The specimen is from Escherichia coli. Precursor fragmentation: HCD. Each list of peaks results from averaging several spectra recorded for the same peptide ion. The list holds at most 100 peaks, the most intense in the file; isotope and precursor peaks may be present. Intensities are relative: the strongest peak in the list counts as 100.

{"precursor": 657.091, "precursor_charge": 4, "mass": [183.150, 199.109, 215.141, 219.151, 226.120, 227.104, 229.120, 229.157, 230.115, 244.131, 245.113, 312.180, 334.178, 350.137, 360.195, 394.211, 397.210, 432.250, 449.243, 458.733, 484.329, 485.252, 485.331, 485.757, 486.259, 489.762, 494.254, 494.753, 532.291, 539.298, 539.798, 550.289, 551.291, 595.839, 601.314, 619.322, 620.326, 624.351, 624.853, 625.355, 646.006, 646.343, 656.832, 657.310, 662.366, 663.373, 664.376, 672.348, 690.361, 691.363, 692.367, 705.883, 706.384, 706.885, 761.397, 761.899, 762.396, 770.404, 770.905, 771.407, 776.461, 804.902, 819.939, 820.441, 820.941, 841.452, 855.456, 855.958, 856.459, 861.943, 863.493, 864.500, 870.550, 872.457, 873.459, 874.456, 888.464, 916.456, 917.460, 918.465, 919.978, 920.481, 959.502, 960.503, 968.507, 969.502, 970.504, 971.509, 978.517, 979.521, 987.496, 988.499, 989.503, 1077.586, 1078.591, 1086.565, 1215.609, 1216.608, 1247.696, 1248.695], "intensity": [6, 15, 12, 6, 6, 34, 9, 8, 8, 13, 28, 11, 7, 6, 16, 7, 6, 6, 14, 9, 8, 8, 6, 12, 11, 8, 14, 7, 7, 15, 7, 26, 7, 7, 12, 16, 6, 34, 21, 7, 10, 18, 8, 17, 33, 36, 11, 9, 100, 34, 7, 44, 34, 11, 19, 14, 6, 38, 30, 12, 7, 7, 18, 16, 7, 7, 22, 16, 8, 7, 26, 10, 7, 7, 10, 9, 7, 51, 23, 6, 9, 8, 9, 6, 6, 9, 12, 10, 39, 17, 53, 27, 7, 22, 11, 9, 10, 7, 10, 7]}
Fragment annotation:
y2 312.180
y3 449.243
y4 550.289
y5 663.373
y6 776.461
y7 863.493
y7^2 432.250
y8 978.517
y8^2 489.762
y9 1077.586
y9^2 539.298
y10^2 595.839
y11 1247.696
y11^2 624.351
y12^2 705.883
y13^2 770.404
y14^2 819.939
y15^2 855.456
y16^2 919.978
y17^2 968.507
y17^3 646.006
b4 532.291
b5 619.322
b6 690.361
b7^2 394.211
b8 916.456
b8^2 458.733
b9 987.496
b9^2 494.254
b10 1086.565
b11 1215.609
y5-17 646.343
y13-18^2 761.397
y17-18^2 959.502
b5-18 601.314
b6-18 672.348
a6 662.366
a8 888.464
int PE-28 199.109
int LT 215.141
int PE 227.104
int VE 229.120
int YGL 334.178
int EYG 350.137
int PEAV 397.210
b9^2 isotope 494.753
y9^2 isotope 539.798
y4 isotope 551.291
b5 isotope 620.326
y11^2 isotope 624.853
y11^2 2nd isotope 625.355
y5 isotope 664.376
b6 isotope 691.363
b6 2nd isotope 692.367
y12^2 isotope 706.384
y12^2 2nd isotope 706.885
y13-18^2 isotope 761.899
y13-18^2 2nd isotope 762.396
y13^2 isotope 770.905
y13^2 2nd isotope 771.407
y14^2 isotope 820.441
y14^2 2nd isotope 820.941
y15^2 isotope 855.958
y15^2 2nd isotope 856.459
y7 isotope 864.500
b8 isotope 917.460
b8 2nd isotope 918.465
y16^2 isotope 920.481
y8 isotope 979.521
b9 isotope 988.499
b9 2nd isotope 989.503
y9 isotope 1078.591
b11 isotope 1216.608
y11 isotope 1248.695
Proposed peptide: DRFLSAPEAVEYGLVDSILTHRH - 0.99
Chemical formula: C117H181N33O36
Calculated monoisotopic mass: 2624.3347 Da
Order taken from the database: D1-L4, R22-H23